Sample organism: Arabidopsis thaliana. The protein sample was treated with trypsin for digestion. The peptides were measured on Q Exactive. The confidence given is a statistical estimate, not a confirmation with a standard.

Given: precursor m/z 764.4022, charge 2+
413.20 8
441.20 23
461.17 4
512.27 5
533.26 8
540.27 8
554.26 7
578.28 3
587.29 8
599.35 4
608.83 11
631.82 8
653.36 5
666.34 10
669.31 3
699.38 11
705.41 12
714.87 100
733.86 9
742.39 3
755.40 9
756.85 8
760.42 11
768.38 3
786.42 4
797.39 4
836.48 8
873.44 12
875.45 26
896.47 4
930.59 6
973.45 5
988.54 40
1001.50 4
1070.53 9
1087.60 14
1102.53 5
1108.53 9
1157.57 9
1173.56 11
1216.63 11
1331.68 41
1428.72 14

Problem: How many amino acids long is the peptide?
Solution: A total of 13 residues.

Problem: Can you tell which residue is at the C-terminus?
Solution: Lysine, i.e. K.

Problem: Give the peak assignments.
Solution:
m/z 533.26: y4
m/z 760.42: y6
m/z 875.45: y7
m/z 988.54: y8
m/z 1087.60: y9
m/z 1216.63: y10
m/z 608.83: y10^2+
m/z 1331.68: y11
m/z 666.34: y11^2+
m/z 1428.72: y12
m/z 714.87: y12^2+
m/z 441.20: b4
m/z 540.27: b5
m/z 653.36: b6
m/z 768.38: b7
m/z 896.47: b8
m/z 742.39: y6-H2O
m/z 512.27: a5
m/z 755.40: parent-H2O^2+
m/z 669.31: int. PDEVID

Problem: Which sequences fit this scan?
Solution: VPDEVIDKVQEEK (99%)